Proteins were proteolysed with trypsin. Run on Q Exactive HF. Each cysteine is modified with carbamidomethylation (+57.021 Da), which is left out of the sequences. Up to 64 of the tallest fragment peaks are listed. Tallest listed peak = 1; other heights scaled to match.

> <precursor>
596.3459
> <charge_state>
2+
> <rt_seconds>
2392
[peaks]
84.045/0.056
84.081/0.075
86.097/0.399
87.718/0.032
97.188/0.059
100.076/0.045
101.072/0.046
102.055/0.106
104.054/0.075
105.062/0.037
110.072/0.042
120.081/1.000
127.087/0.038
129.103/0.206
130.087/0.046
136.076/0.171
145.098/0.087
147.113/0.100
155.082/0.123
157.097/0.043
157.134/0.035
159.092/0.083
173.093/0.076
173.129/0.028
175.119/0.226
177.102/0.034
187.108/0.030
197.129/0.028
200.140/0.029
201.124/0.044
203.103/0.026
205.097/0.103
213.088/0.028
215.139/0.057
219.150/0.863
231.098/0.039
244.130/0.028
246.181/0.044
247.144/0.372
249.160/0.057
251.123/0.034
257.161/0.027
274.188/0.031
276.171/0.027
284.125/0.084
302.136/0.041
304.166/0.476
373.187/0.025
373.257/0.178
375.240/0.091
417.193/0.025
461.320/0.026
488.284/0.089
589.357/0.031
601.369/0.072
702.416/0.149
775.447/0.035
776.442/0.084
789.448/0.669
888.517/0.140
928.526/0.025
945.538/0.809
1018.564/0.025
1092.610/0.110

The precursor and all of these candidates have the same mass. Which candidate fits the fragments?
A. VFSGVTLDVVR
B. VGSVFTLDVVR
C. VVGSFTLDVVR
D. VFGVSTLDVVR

Choice D (VFGVSTLDVVR). Matched b and y ions by option: 9 for A, 9 for B, 7 for C and 12 for D.

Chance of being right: 99%
What each peak is:
immonium L/I	86.097
immonium F	120.081
internal GV-CO	129.103
internal GV	157.097
y(1)+	175.119
internal FG-CO	177.102
internal VS	187.108
internal TL-H2O	197.129
internal FG	205.097
internal TL	215.139
a(2)+	219.150
internal GVS	244.130
b(2)+	247.144
y(2)-NH3+	257.161
y(2)+	274.188
a(3)+	276.171
b(3)+	304.166
y(3)+	373.257
y(4)+	488.284
y(5)+	601.369
y(6)+	702.416
y(7)+	789.448
y(8)+	888.517
y(9)+	945.538
y(10)+	1092.610